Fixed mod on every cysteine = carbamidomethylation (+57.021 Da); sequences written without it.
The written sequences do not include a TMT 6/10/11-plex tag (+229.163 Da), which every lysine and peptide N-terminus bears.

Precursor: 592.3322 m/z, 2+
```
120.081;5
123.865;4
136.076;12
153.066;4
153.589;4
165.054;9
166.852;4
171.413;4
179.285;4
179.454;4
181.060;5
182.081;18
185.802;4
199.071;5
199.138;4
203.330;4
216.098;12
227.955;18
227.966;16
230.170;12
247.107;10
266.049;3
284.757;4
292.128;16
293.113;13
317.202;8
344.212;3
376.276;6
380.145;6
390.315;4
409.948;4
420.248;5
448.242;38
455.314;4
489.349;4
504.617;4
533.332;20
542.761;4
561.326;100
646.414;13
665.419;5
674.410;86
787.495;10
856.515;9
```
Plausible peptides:
#1 SMLLLSQY (99%)
PTMs: only the fixed ones; Monoisotopic mass: 1182.6521 Da; Share of listed intensity explained: 71%; Bonds covered: 6 of 7; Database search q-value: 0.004; Measured neutral mass: 1182.650 Da
Explained peaks:
ion	m/z
imm. Y	136.076
y1	182.081
int. SQ	216.098
whole tag	230.170
y2-H2O	292.128
y2-NH3	293.113
b1	317.202
y3-NH3	380.145
a2	420.248
b2	448.242
a3	533.332
b3	561.326
a4	646.414
b4	674.410
b5	787.495
b6-H2O	856.515

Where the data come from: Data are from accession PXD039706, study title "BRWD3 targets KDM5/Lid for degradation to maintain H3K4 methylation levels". The sample was prepared from Drosophila melanogaster. Experimental condition: material: embryos; time: 18-24 h after egg laying; extract: anti-HA immunoprecipitation; mixed conditions: BRWD3-HA IP and Oregon-R control IP, 3 replicates each. The digest was prepared with trypsin. Spectra were recorded on Orbitrap Fusion using HCD fragmentation.